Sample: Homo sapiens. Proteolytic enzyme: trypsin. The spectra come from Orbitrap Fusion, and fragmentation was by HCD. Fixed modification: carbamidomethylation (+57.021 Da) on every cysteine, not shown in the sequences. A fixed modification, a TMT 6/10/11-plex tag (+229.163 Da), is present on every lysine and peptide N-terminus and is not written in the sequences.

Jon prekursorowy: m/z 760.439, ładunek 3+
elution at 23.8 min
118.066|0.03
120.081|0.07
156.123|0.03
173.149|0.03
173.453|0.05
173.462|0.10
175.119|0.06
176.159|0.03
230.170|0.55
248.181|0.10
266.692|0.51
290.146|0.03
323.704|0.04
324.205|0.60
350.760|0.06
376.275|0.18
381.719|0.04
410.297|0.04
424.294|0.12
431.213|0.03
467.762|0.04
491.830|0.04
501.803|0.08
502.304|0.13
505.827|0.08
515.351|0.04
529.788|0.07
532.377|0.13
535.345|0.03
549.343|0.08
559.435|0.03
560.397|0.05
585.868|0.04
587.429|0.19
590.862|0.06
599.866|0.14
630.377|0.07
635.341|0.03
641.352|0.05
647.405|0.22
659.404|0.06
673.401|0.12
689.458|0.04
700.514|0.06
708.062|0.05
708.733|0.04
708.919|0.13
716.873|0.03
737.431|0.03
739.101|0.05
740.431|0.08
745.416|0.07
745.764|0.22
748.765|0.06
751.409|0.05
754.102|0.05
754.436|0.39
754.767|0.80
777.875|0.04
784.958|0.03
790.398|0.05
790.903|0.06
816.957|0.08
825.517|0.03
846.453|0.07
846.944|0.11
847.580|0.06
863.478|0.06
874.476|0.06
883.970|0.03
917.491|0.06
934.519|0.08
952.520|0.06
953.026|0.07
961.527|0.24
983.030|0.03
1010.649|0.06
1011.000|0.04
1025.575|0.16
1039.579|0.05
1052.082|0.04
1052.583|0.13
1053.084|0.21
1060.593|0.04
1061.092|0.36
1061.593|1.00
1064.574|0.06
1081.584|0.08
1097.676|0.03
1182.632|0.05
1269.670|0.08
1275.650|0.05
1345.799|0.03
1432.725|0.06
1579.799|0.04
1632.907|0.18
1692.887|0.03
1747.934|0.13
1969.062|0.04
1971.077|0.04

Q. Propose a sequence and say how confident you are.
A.
1) KLFYSTFATDDRK | 99%

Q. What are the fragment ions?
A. 120.081 F immonium, 230.170 tag ion, 266.692 y2^2, 324.205 y3^2, 350.760 b2^2, 376.275 y1, 381.719 y4^2, 424.294 b3^2, 467.762 y6^2, 505.827 b4^2, 515.351 y2-NH3, 532.377 y2, 549.343 b5^2, 559.435 a1, 587.429 b1, 590.862 b6-H2O^2, 599.866 b6^2, 630.377 y3-NH3, 635.341 y9^2, 647.405 y3, 673.401 b7^2, 700.514 b2, 708.919 b8^2, 716.873 y10^2, 754.436 p-H2O^3, 754.767 p-NH3^3, 790.398 y11^2, 790.903 y11^2 M+1, 816.957 b10^2, 846.453 y5-NH3, 846.944 y12^2, 847.580 b3, 863.478 y5, 874.476 b11^2, 917.491 y6-NH3, 934.519 y6, 952.520 b12^2, 953.026 b12^2 M+1, 1010.649 b4, 1081.584 y7, 1097.676 b5, 1182.632 y8, 1269.670 y9, 1345.799 b7, 1432.725 y10, 1579.799 y11, 1632.907 b10, 1692.887 y12, 1747.934 b11

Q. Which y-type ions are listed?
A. y1, y2, y3, y4, y5, y6, y7, y8, y9, y10, y11 and y12.

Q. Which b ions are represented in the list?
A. b1, b2, b3, b4, b5, b6, b7, b8, b10, b11 and b12.